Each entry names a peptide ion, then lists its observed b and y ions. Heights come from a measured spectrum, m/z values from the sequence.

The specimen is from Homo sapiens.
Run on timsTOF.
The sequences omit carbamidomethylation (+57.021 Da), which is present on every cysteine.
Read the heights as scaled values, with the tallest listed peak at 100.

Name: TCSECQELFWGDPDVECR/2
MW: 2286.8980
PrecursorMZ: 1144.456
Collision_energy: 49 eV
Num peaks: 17
349.12 100 b_3
464.19 96 y_3
478.16 86 b_4
563.26 48 y_4
638.19 52 b_5
678.29 63 y_5
766.25 46 b_6
775.34 77 y_6
890.37 54 y_7
895.29 93 b_7
947.39 55 y_8
1008.38 46 b_8
1133.47 50 y_9
1155.44 49 b_9
1280.54 60 y_10
1341.52 47 b_10
1398.55 54 b_11

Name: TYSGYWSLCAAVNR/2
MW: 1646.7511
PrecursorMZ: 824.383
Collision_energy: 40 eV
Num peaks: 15
265.12 44 b_2
289.16 97 y_2
352.15 27 b_3
388.23 25 y_3
409.17 41 b_4
530.30 47 y_5
572.24 38 b_5
690.34 37 y_6
758.31 82 b_6
803.42 73 y_7
890.45 53 y_8
958.43 42 b_8
1076.53 100 y_9
1260.54 19 b_11
1296.62 66 y_11

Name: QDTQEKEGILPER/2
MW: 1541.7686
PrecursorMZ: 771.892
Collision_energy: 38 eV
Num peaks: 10
401.21 66 y_3
473.20 54 b_4
514.30 44 y_4
684.40 69 y_6
813.45 69 y_7
859.38 100 b_7
941.54 52 y_8
1070.58 59 y_9
1142.57 57 b_10
1299.69 9 y_11

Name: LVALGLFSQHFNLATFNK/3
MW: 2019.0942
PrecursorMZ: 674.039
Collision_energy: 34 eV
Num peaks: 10
213.16 22 b_2
284.20 78 b_3
509.27 34 y_4
546.29 89 y_9++
580.31 24 y_5
727.36 42 y_12++
807.44 22 y_7
812.42 100 y_14++
904.48 82 y_16++
954.50 58 y_8

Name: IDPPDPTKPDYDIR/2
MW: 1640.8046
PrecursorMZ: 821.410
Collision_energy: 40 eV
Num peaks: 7
288.20 96 y_2
538.25 57 b_5
566.29 49 y_4
778.37 100 y_6
1104.57 41 y_9
1219.60 50 y_10
1316.65 54 y_11

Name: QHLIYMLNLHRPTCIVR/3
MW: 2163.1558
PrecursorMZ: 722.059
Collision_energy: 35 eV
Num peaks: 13
266.12 64 b_2
379.21 38 b_3
451.26 57 y_7++
492.29 6 b_4
633.35 87 y_10++
689.89 33 y_11++
745.40 32 y_6
755.41 32 y_12++
786.40 22 b_6
836.94 100 y_13++
893.48 37 y_14++
950.03 84 y_15++
1018.56 12 y_16++

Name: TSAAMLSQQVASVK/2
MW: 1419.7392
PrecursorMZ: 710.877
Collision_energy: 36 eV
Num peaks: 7
503.32 74 y_5
575.29 93 b_6
631.38 100 y_6
662.32 84 b_7
790.38 91 b_8
918.43 69 b_9
959.55 43 y_9

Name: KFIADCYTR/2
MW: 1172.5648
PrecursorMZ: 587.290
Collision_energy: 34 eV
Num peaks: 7
575.32 88 b_5
599.26 100 y_4
714.29 51 y_5
785.32 64 y_6
898.41 47 y_7
898.41 89 b_7
1045.48 48 y_8

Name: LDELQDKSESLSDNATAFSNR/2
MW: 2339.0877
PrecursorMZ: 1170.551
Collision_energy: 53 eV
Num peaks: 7
358.16 90 b_3
523.26 100 y_4
599.30 70 b_5
842.43 88 b_7
1058.50 71 b_9
1082.49 82 y_10
1498.68 89 y_14

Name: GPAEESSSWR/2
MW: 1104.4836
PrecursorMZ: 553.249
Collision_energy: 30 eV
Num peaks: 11
226.12 13 b_3
355.16 58 b_4
361.20 19 y_2
448.23 14 y_3
484.20 23 b_5
535.26 59 y_4
571.24 20 b_6
622.29 100 y_5
751.34 71 y_6
880.38 93 y_7
951.42 56 y_8

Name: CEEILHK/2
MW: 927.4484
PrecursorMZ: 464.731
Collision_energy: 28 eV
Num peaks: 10
284.17 99 y_2
290.08 54 b_2
397.26 91 y_3
419.12 36 b_3
510.34 100 y_4
532.21 54 b_4
639.38 87 y_5
645.29 21 b_5
768.43 28 y_6
782.35 19 b_6

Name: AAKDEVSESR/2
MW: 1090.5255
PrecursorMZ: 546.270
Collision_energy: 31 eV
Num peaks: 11
262.15 46 y_2
386.20 20 b_4
478.23 81 y_4
515.25 60 b_5
577.29 100 y_5
614.31 35 b_6
706.34 36 y_6
821.36 91 y_7
917.42 45 b_9
949.46 31 y_8
1020.50 26 y_9